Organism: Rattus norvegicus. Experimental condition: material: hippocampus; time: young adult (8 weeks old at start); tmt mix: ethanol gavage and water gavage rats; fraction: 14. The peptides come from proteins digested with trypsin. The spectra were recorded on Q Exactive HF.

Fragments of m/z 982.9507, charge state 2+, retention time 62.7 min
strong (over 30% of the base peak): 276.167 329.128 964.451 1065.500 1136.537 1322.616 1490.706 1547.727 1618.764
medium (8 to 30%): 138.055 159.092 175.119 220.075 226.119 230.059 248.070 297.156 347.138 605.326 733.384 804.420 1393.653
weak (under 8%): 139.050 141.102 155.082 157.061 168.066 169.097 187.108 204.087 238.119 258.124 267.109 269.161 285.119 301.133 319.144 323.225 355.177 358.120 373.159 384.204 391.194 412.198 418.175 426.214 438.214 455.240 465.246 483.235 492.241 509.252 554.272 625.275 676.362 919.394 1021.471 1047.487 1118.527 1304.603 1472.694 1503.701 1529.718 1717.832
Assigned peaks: PA-CO internal = 141.102, GP internal = 155.082, imm(W) = 159.092, PA internal = 169.097, y1 = 175.119, SV internal = 187.108, a2 = 220.075, AGP internal = 226.119, b2-H2O = 230.059, b2 = 248.070, AW internal = 258.124, y2 = 276.167, AGPA internal = 297.156, a3 = 319.144, b3-H2O = 329.128, b3 = 347.138, PAW internal = 355.177, y3 = 391.194, GPAW internal = 412.198, b4 = 418.175, PAWA internal = 426.214, y4 = 492.241, y5 = 605.326, b7-H2O = 625.275, y6 = 676.362, y7 = 733.384, y8 = 804.420, y9 = 964.451, y10-H2O = 1047.487, y10 = 1065.500, y11-H2O = 1118.527, y11 = 1136.537, y12-H2O = 1304.603, y12 = 1322.616, y13 = 1393.653, y14-H2O = 1472.694, y14 = 1490.706, y15-H2O = 1529.718, y15 = 1547.727, y16 = 1618.764, y17 = 1717.832
Leading candidate: C[Carbamidomethyl]SVAGPAWATC[Carbamidomethyl]AGALTDTR (prob. 99%)
Mods: carbamidomethylation on C1 and carbamidomethylation on C11
Formula: C81H129N25O28S2
Bonds covered: 17 of 18
Protein match: Adhesion G protein-coupled receptor B2 (Adgrb2, D3ZN99)
Location: 436-454
Precursor neutral mass: 1963.887 Da
Order not fixed by the main ion series: C1-S2